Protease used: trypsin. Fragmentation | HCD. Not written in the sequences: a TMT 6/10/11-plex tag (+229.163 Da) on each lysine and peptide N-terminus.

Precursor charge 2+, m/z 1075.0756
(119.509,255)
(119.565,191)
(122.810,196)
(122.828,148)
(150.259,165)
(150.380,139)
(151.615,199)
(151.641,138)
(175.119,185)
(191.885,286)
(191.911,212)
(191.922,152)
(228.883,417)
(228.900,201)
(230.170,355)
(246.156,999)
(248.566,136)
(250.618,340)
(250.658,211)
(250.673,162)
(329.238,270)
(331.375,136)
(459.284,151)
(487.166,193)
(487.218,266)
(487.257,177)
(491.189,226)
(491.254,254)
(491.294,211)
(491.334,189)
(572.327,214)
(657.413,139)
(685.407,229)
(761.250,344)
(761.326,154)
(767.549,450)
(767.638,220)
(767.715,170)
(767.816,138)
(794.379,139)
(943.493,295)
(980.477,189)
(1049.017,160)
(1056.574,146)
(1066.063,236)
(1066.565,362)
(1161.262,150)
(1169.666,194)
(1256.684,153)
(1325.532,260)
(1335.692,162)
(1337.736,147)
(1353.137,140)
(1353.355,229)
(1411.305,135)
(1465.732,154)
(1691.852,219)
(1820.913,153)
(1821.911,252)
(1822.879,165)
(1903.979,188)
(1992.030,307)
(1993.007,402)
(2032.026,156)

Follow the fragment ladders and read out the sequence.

Precursor: m/z 1075.0756; charge: 2+; neutral mass: 2148.137 Da.

From a start of water plus a proton (19.018), the y ions read from the C-terminal end:
y1 175.119: +156.101 = R
y2 246.156: +71.037 = A
y 794.379: +548.223 = a stretch of undetermined residues
y 980.477: +186.098 = a gap that fits W, or S + V (order open)
y 1335.692: +355.215 = a stretch of undetermined residues
y 1691.852: +356.160 = a stretch of undetermined residues
y 1820.913: +129.061 = E
Last y ion to whole peptide (MH+): 328.23 = V with the terminal +229.16

The b-ion series, read from the N-terminus, with a start of 1.007 (one proton):
b1 329.238: +328.231 = V with the terminal +229.16
b3 572.327: +243.089 = a gap that fits D + Q, or E + N, or G + W (order open)
b4 685.407: +113.080 = L/I
b6 943.493: +258.086 = possibly E + E
b7 1056.574: +113.081 = L/I
b8 1169.666: +113.092 = L/I
b9 1256.684: +87.018 = S
b 1903.979: +647.295 = a stretch of undetermined residues
MH+ minus water minus the last b ion: 227.15 = a gap that fits A + R (order open)

Between the cleavages of b 572.327 and y 1691.852, by the precursor mass: 114.03 = N
Between the cleavages of b 685.407 and y 1335.692, by the precursor mass: 129.05 = E
Between the cleavages of b 943.493 and y 1335.692, by the precursor mass: 129.03 = E
Between the cleavages of b 1256.684 and y 794.379, by the precursor mass: 99.09 = V

Partial sequence: VENLEELLSV<548.223>AR. Mass does not tell L from I, so L stands for either.

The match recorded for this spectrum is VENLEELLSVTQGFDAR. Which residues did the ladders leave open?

TQGFD weighs 548.223, for the gap of 548.223.
Its calculated mass is 2148.127 Da, and the precursor gives 2148.137.

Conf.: near certain
Assignments: 175.119 y1, 230.170 tag ion, 246.156 y2, 329.238 b1, 572.327 b3, 657.413 a4, 685.407 b4, 794.379 y7, 943.493 b6, 980.477 y9, 1056.574 b7, 1066.063 prec-H2O(2+), 1066.565 prec-NH3(2+), 1169.666 b8, 1256.684 b9, 1335.692 y12, 1337.736 b10-H2O, 1691.852 y15, 1820.913 y16, 1821.911 y16 M+1, 1903.979 b15